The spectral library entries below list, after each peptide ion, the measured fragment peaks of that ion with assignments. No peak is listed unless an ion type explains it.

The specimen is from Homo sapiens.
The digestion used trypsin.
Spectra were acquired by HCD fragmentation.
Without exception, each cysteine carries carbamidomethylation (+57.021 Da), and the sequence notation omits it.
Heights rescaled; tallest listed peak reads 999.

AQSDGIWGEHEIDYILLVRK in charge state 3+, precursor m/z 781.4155
200.104 → 999 = b2
1072.568 → 856 = y18++ isotope
183.077 → 815 = b2-NH3
1072.069 → 543 = y18++
886.485 → 542 = y14++ isotope
885.985 → 425 = y14++
628.453 → 293 = y5
971.539 → 289 = y16++ isotope
792.946 → 213 = y13++
971.037 → 211 = y16++
515.369 → 205 = y4
904.602 → 194 = y7
1029.053 → 191 = y17++ isotope
1019.631 → 146 = y8
159.092 → 136 = Imm-W
303.215 → 126 = y2
287.136 → 126 = b3
260.089 → 120 = int SDG
402.284 → 119 = y3
699.911 → 119 = y11++
1063.562 → 116 = y18-NH3++
741.538 → 113 = y6
1132.714 → 112 = y9
136.076 → 110 = Imm-Y
110.072 → 107 = Imm-H
1028.554 → 103 = y17++
1261.758 → 82 = y10
172.109 → 81 = a2
267.110 → 64 = int EH
877.474 → 64 = y14-NH3++
1398.814 → 61 = y11
1063.064 → 61 = y18-H2O++
147.114 → 61 = y1
453.174 → 55 = int GEHE
270.109 → 54 = b3-NH3
942.529 → 49 = y15++
129.103 → 45 = y1-H2O
324.131 → 42 = int GEH
402.164 → 40 = b4
P(correct): 0.99

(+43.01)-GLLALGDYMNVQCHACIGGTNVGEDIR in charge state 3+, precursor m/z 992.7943
398.239 → 999 = b4
327.202 → 950 = b3
1233.537 → 671 = y22++
214.118 → 445 = b2
288.202 → 340 = y2
1290.082 → 283 = y23++
1017.492 → 248 = y10
1325.598 → 181 = y24++
1147.506 → 167 = y20++
511.323 → 157 = b5
1000.455 → 153 = y18++
1065.977 → 136 = y19++
1205.023 → 125 = y21++
299.207 → 121 = a3
589.293 → 110 = y5
1225.027 → 89 = y22-NH3++
1361.642 → 83 = y13
1130.579 → 71 = y11
885.388 → 66 = y16-NH3++
960.470 → 59 = y9
893.901 → 56 = y16++
943.433 → 52 = y17++
683.371 → 49 = b7
1498.700 → 49 = y14
1658.730 → 48 = y15
802.401 → 47 = y7
1481.669 → 45 = y14-NH3
1281.568 → 44 = y23-NH3++
186.123 → 44 = a2
1224.536 → 43 = y22-H2O++
829.868 → 42 = y15++
568.345 → 41 = b6
1786.793 → 40 = y16
403.230 → 36 = y3
884.892 → 33 = y16-H2O++
1190.590 → 31 = b11
688.360 → 30 = y6
1317.084 → 30 = y24-NH3++
749.852 → 29 = y14++
185.128 → 26 = int LA
846.431 → 25 = b8
P(correct): 0.99